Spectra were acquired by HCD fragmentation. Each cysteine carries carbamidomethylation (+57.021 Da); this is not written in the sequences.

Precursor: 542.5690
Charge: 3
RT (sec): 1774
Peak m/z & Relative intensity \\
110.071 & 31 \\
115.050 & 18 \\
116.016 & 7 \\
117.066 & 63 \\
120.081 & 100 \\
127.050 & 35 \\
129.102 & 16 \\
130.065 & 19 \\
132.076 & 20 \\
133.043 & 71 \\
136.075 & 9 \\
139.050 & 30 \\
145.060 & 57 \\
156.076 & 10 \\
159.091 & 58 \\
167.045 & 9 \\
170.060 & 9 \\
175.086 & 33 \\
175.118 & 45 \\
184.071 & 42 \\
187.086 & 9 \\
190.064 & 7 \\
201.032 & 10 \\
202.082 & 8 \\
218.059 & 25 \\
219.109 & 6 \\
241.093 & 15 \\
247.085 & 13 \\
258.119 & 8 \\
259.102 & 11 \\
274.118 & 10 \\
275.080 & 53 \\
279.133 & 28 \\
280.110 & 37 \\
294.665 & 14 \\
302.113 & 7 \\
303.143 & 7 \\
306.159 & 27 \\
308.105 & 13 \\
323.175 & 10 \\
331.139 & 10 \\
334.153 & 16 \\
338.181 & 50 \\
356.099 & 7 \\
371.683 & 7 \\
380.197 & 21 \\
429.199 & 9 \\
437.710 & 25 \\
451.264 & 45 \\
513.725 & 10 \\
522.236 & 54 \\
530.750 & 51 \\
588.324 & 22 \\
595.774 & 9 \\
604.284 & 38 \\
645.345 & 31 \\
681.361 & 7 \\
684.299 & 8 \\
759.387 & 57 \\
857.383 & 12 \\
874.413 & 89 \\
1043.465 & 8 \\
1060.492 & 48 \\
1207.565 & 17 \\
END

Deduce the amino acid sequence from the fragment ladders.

The precursor is at m/z 542.5690, its charge is 3+, and its neutral mass is 1624.685 Da.

y series, read from the C-terminus, starting from water plus a proton (19.018):
y1 175.118: +156.100 = R
y2 338.181: +163.063 = Y
y3 451.264: +113.083 = L/I
y4 588.324: +137.060 = H
y5 645.345: +57.021 = G
y6 759.387: +114.042 = N
y7 874.413: +115.026 = D
y8 1060.492: +186.079 = W
y9 1207.565: +147.073 = F
From the last y ion up to MH+: 418.13 = a stretch that the mass alone does not identify

b ions: N-terminus first, starting mass one proton (1.007):
b2 145.060: +144.053 = a gap (could be G + S, in either order)
b3 202.082: +57.022 = G
b4 259.102: +57.020 = G

Given the precursor mass, the b ion at 259.102 and the y ion at 1207.565 break bonds that are 160.03 apart: C(+57.02)

These singly charged ions give only part of the sequence: <144.053>GGCFWDNGHLYR. I and L are not distinguished.

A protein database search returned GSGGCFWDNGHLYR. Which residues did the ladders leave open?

144.053 = GS (calculated 144.053)
Total: 1624.684 Da calculated, 1624.685 Da from the precursor.

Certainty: 99%
What each peak is: {"y1": 175.118, "y2": 338.181, "y3": 451.264, "y4": 588.324, "y4^2+": 294.665, "y5": 645.345, "y5^2+": 323.175, "y6": 759.387, "y6^2+": 380.197, "y7": 874.413, "y7^2+": 437.710, "y8": 1060.492, "y8^2+": 530.750, "y9": 1207.565, "y9^2+": 604.284, "y10^2+": 684.299, "b2": 145.060, "b3": 202.082, "b4": 259.102, "y6-17^2+": 371.683, "y7-17": 857.383, "y7-17^2+": 429.199, "y8-17": 1043.465, "y8-17^2+": 522.236, "y9-17^2+": 595.774, "b2-18": 127.050, "b3-18": 184.071, "b4-18": 241.093, "a2": 117.066, "internal GG": 115.050, "internal GC-28": 190.064, "internal GC": 218.059, "internal WD-28": 274.118, "internal GGC": 275.080, "internal CF-28": 280.110, "internal WD": 302.113, "internal FW-28": 306.159, "internal CF": 308.105, "internal FW": 334.153, "immonium H": 110.071, "immonium F": 120.081, "immonium C(cam)": 133.043, "immonium Y": 136.075, "immonium W": 159.091}